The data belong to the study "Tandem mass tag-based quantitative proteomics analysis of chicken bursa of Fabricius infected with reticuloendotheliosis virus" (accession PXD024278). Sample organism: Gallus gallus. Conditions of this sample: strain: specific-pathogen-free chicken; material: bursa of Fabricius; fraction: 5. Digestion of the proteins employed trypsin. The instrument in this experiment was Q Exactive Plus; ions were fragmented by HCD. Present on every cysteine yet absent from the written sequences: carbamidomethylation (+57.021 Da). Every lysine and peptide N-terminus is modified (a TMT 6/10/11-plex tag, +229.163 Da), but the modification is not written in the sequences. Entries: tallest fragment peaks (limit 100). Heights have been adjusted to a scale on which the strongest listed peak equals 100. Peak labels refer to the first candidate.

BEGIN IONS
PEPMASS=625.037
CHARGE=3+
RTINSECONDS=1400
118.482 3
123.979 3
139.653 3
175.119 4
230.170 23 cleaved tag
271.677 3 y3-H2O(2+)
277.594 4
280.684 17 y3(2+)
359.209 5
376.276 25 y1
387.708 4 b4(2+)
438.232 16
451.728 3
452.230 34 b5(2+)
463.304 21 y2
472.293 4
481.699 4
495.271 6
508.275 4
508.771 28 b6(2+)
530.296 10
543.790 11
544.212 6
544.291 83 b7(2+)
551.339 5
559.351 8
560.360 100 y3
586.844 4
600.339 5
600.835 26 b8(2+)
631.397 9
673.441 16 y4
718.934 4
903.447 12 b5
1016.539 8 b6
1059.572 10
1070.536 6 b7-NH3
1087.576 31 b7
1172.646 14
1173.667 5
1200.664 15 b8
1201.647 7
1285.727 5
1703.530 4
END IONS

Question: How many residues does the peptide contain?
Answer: Number of residues: 12.

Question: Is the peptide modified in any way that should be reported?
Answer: No.

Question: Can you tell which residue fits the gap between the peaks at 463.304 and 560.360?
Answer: Between the peaks lies a gap of 97.056, matching proline (P), for which the residue mass is 97.053.

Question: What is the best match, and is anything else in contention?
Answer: RVCEEIAIIPSK
ID confidence: firm

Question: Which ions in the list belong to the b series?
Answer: b4, b5, b6, b7 and b8.

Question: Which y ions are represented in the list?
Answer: y1, y2, y3 and y4.

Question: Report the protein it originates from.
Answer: Small ribosomal subunit protein eS17 (RPS17, P08636), residues 33 to 44.